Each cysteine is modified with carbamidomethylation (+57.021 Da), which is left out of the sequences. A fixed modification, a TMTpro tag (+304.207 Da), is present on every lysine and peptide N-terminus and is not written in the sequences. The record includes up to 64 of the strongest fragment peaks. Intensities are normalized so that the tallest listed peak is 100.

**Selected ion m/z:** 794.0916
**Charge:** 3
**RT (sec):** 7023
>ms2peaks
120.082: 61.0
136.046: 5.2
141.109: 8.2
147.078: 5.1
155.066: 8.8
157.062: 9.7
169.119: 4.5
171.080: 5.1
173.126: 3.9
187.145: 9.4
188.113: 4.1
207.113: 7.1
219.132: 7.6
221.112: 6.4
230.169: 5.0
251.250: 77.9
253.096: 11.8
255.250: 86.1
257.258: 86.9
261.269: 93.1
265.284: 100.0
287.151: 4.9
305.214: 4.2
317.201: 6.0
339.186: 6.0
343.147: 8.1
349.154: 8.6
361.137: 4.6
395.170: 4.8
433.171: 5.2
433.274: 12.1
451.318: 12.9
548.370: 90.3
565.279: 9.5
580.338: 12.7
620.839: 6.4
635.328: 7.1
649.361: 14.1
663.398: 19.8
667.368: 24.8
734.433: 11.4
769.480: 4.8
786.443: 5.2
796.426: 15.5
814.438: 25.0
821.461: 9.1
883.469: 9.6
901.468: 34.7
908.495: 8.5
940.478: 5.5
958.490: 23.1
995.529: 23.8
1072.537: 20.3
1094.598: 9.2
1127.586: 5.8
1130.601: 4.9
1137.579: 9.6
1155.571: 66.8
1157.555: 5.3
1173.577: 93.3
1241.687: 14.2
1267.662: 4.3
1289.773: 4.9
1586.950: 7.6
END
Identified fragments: 451.318 y1 +K, 548.370 y2 +P, 663.398 y3 +D, 734.433 y4 +A, 821.461 y5 +S, 908.495 y6 +S, 995.529 y7 +S, 1094.598 y8 +V, 433.274 b1 +Q, 580.338 b2 +F, 667.368 b3 +S, 814.438 b4 +F, 901.468 b5 +S, 958.490 b6 +G, 1072.537 b7 +N, 1173.577 b8 +T, 649.361 b3-H2O, 796.426 b4-H2O, 940.478 b6-H2O, 1155.571 b8-H2O, 786.443 a4, 120.082 imm(F), 305.214 intact tag
Sequence: QFSFSGNTLVSSSADPK
Probability: 0.99
PTMs: only the fixed ones; Formula: C93[13C]14H168N22[15N]4O34; Calculated monoisotopic mass: 2379.2567 Da; Matched intensity: 47%; Bond coverage: 16 of 16; Neutral mass: 2379.253 Da; Order taken from the database: none

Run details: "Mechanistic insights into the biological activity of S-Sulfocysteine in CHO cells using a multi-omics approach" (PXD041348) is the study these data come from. This sample is of Cricetulus griseus origin. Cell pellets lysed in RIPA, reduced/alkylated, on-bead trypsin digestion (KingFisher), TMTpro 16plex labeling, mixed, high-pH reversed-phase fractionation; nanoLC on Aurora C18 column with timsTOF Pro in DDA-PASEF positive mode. Experimental condition: run type: fraction series; strain: CHO-K1 GS; material: cells; extract: tryptic peptides, high pH reversed-phase fraction; fraction: fraction 3. Digestion protease: trypsin. Analysis was carried out on timsTOF Pro.